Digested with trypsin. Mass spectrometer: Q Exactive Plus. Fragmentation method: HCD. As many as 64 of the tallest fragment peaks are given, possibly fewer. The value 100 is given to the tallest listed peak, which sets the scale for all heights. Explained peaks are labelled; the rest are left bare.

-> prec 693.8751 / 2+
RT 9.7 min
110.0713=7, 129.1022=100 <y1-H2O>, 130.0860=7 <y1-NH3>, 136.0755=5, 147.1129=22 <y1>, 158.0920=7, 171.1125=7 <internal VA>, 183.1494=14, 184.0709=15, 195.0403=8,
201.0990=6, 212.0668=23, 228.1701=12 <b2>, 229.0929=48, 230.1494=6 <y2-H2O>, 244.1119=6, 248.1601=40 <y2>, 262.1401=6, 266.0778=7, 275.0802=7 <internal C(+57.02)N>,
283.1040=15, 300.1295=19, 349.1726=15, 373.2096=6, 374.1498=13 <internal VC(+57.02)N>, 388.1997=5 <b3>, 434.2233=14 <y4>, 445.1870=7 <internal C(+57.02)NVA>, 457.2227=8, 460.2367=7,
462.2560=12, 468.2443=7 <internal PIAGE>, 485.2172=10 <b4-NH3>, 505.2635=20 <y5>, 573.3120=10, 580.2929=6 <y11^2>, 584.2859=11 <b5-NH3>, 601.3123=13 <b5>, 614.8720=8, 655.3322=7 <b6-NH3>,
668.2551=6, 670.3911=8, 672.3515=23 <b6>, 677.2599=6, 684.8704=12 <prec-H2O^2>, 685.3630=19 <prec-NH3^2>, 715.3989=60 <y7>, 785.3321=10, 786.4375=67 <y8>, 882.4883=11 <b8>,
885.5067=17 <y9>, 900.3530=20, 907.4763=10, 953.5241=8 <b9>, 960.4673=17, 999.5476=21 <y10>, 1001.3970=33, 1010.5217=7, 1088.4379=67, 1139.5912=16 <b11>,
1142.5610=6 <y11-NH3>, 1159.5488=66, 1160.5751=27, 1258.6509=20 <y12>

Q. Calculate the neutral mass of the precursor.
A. With 1.00728 as the proton mass, (m/z − 1.00728) × 2 = 1385.736 Da.

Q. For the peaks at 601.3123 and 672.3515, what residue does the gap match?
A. Gap 71.0392: alanine (A), residue mass 71.0371.

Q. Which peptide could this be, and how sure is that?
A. KVC(+57.02)NVAPIAGETK - near certain, 99%

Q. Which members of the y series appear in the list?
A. y1, y2, y4, y5, y7, y8, y9, y10, y11 and y12.

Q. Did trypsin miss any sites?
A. The sequence shows 1: after K1.

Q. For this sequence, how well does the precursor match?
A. From the calculated m/z, 693.8741, an error of +1.4 ppm follows.